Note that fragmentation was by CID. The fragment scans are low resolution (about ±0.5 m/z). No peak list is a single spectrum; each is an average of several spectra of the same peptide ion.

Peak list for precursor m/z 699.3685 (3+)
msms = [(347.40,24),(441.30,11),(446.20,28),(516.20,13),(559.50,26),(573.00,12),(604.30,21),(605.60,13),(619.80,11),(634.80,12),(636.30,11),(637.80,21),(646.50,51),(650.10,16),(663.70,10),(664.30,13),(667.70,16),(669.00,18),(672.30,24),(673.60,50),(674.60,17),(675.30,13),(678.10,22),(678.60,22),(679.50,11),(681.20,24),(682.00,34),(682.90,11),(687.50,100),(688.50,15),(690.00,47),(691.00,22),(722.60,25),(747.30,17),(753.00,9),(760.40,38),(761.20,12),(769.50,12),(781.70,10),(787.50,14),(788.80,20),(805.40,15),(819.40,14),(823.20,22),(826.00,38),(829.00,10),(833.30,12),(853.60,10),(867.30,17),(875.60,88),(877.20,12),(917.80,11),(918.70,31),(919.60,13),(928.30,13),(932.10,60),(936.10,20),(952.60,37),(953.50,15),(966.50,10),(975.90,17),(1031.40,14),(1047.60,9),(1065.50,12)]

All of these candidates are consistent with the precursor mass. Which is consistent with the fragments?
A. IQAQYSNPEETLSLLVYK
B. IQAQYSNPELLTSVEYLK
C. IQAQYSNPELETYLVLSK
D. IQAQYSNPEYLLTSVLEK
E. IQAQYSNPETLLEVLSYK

C

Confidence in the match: 0.99
Peak labels: y3 = 347.40, y4 = 446.20, y5 = 559.50, y6 = 722.60, y8 = 952.60, y9 = 1065.50, y11(2+) = 646.50, y16(2+) = 928.30, b4 = 441.30, b5 = 604.30, b7 = 805.40, b9 = 1031.40, b9(2+) = 516.20, b10(2+) = 573.00, b13(2+) = 769.50, b14(2+) = 826.00, b15(2+) = 875.60, b16(2+) = 932.10, b13-18(2+) = 760.40, y8+i = 953.50